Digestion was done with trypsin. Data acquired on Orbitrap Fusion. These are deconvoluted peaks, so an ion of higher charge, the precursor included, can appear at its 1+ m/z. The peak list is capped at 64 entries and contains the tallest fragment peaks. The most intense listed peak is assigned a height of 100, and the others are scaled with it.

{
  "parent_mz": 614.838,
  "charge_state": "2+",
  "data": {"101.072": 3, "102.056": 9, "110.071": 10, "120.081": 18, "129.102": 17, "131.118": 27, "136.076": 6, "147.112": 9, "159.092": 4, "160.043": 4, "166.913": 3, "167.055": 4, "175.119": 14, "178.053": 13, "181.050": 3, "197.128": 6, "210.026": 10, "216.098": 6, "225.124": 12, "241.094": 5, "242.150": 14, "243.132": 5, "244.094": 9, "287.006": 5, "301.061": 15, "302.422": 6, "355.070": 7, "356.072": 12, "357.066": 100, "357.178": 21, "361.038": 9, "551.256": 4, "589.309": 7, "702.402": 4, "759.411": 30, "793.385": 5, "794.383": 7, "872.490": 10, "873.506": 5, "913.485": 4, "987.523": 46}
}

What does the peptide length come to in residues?
Its length is 10 residues.

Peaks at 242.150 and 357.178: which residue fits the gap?
The two peaks differ by 115.028; this matches aspartate (D), residue mass 115.027.

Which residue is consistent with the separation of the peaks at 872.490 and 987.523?
That is a gap of 115.033, so it matches aspartate (D) (residue mass 115.027).

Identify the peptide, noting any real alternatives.
* LQDLGLEWVR 0.99

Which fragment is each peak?
101.07 [imm(Q)] | 102.06 [imm(E)] | 159.09 [imm(W)] | 175.12 [y1+] | 225.12 [b2-NH3+] | 242.15 [b2+] | 357.18 [b3+] | 589.31 [y4+] | 702.40 [y5+] | 759.41 [y6+] | 872.49 [y7+] | 987.52 [y8+]

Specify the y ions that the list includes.
y1, y4, y5, y6, y7 and y8.

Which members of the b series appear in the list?
b2 and b3.

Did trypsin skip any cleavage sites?
The peptide contains none.

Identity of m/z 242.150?
m/z 242.150 is assigned as b2+, that is, the first 2 residues (LQ), charge 1+.